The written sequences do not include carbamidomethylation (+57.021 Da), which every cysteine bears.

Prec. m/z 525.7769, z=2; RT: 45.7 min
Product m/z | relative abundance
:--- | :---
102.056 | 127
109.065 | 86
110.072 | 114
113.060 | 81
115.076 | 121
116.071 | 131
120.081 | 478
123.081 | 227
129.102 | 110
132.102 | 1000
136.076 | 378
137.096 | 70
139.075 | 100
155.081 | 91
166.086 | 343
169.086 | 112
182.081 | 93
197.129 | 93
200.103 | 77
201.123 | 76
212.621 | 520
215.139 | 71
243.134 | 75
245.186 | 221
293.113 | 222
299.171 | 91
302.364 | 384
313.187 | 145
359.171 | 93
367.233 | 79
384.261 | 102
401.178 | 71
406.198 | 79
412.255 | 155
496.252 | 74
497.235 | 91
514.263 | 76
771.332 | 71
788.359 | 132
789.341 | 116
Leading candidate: AGANSLYEIL
Chance of being right: 99%
Mods: none
Molecular formula: C47H75N11O16
Theoretical neutral mass: 1049.5393 Da
Mass error: -0.1 ppm
Intensity explained: 36%
Cleavages seen: 5 of 9
Protein: UDP-N-acetylglucosamine--N-acetylmuramyl-(pentapeptide) pyrophosphoryl-undecaprenol N-acetylglucosamine transferase (murG, Q5ZXC4)
Taxon: Legionella pneumophila
Specificity: one end was not made by the enzyme
Residues the ladder does not order: A1-A3, N4-S5, Y7-E8
Annotated peaks: 102.06 (imm E), 132.10 (y1), 136.08 (imm Y), 200.10 (b3), 245.19 (y2), 401.18 (b5), 406.20 (LYE internal), 496.25 (b6-H2O), 497.24 (b6-NH3), 514.26 (b6), 788.36 (b8-H2O), 789.34 (b8-NH3)

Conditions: The sample comes from Legionella pneumophila. Proteins were cut into peptides with trypsin. Fragmentation was carried out by HCD, with Q Exactive as the instrument.